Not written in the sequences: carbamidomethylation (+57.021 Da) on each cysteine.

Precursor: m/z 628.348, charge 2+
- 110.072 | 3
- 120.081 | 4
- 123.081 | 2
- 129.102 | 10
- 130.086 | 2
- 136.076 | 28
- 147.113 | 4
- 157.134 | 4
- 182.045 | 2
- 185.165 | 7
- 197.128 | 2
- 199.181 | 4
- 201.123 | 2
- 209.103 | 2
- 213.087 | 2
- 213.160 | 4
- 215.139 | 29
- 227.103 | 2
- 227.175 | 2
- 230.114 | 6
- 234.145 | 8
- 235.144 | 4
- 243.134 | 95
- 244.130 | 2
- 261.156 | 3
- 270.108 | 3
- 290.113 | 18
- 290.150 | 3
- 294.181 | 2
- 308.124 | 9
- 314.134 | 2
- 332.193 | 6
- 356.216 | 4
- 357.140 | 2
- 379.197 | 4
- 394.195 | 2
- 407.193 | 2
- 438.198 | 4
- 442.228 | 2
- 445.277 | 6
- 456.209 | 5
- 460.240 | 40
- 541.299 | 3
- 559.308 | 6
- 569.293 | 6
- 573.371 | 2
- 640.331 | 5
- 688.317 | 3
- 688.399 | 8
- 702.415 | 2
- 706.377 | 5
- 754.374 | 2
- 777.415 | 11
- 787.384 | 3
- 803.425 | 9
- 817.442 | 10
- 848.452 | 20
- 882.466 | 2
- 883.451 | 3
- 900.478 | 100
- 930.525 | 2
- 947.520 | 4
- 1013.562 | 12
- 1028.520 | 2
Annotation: -
What it could be: no confident match
Measured neutral mass: 1254.681 Da

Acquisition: The sample originates from Nicotiana benthamiana. The study isolates plant Cajal bodies from Nicotiana benthamiana leaves by fluorescence-activated nuclei and particle sorting of coilin-GFP-labelled particles and profiles them by label-free proteomics against nuclear input and negative-control samples. TurboID proximity labelling with Cajal body proteins as baits, against free TurboID, complements the isolated proteome. The deposited runs are search-engine peak list partitions, each pooling spectra from all samples of one experiment. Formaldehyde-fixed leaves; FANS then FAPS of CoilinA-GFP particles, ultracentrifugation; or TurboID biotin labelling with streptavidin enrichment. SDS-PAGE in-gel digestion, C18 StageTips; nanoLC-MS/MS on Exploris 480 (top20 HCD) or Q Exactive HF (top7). Protease for the digest: trypsin. Charge deconvolution was applied to those fragments whose charge was readable.